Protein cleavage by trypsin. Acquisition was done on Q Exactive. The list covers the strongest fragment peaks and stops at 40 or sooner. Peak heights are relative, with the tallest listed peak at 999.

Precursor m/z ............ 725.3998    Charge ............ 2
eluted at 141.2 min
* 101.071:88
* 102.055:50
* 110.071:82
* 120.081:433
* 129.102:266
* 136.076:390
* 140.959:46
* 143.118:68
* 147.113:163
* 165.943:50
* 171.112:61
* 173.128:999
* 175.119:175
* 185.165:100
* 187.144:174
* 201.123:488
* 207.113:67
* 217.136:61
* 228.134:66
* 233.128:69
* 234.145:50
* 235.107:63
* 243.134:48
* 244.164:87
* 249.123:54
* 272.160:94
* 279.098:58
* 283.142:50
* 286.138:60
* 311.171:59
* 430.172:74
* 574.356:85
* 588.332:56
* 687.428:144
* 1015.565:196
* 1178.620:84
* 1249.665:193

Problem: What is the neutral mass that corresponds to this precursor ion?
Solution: Mass (neutral) 1448.785 Da, computed as (m/z − 1.00728) × 2.

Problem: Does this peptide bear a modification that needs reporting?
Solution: The answer is no.

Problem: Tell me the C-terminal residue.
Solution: K = lysine.

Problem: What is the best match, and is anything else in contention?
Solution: TVAYDNVINLLSK [very strong]

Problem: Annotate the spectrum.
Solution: 173.128 a_2, 201.123 b_2, 136.076 imm. Y, 129.102 y_1-H2O, 1015.565 y_9, 1249.665 y_11, 147.113 y_1, 687.428 y_6, 272.160 b_3, 244.164 a_3, 574.356 y_5, 1178.620 y_10, 143.118 internal VA-CO, 207.113 internal AY-CO, 228.134 internal IN, 235.107 internal AY, 171.112 internal VA, 279.098 internal YD, 234.145 y_2

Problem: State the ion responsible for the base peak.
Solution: m/z 173.128 represents a_2, namely the first 2 residues (TV), charge 1+, minus CO.